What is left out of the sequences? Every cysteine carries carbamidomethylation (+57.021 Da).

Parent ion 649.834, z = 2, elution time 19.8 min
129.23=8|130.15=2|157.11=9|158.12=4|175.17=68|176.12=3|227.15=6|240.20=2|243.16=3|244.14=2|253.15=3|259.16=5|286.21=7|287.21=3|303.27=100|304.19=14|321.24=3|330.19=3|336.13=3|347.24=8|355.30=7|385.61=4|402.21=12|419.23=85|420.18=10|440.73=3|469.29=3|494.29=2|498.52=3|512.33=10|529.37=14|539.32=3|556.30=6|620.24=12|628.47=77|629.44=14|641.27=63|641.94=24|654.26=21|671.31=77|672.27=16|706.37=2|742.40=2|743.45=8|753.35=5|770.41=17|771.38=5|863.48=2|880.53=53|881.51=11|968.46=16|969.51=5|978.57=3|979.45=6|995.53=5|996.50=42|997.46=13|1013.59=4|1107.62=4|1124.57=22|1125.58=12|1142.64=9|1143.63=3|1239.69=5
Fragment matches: 175.17 = y1 +R | 303.27 = y2 +K | 529.37 = y4 +PE | 628.47 = y5 +V | 743.45 = y6 +D | 880.53 = y7 +H | 440.73 = y7++ | 995.53 = y8 +D | 1142.64 = y9 +F | 304.19 = b2 +RF | 419.23 = b3 +D | 556.30 = b4 +H | 671.31 = b5 +D | 770.41 = b6 +V | 996.50 = b8 +PE | 1124.57 = b9 +K | 157.11 = y1-H2O | 512.33 = y4-NH3 | 863.48 = y7-NH3 | 402.21 = b3-NH3 | 539.32 = b4-NH3 | 654.26 = b5-NH3 | 753.35 = b6-NH3 | 979.45 = b8-NH3 | 1107.62 = b9-NH3 | 129.23 = a1 | 742.40 = a6 | 968.46 = a8 | 641.27 = precursor-H2O++ | 420.18 = b3 iso1 | 629.44 = y5 iso1 | 672.27 = b5 iso1 | 771.38 = b6 iso1 | 881.51 = y7 iso1 | 997.46 = b8 iso1 | 1143.63 = y9 iso1
Ranking: {"RFDHDVPEKR": "very strong"}
PTMs: none | Chemical formula: C56H87N19O17 | Theoretical neutral mass: 1297.6527 Da | Bonds covered: 8 of 9 | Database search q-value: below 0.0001

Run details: Sample origin: Mycolicibacterium smegmatis. Conditions of this sample: material: whole cells; medium: Middlebrook 7H9; time: mid-exponential phase (OD600 0.8); genotype: wild type. The digest was prepared with trypsin. What were the spectra measured on? Orbitrap Fusion. Fragments were measured at unit resolution, so match them within 0.5 m/z.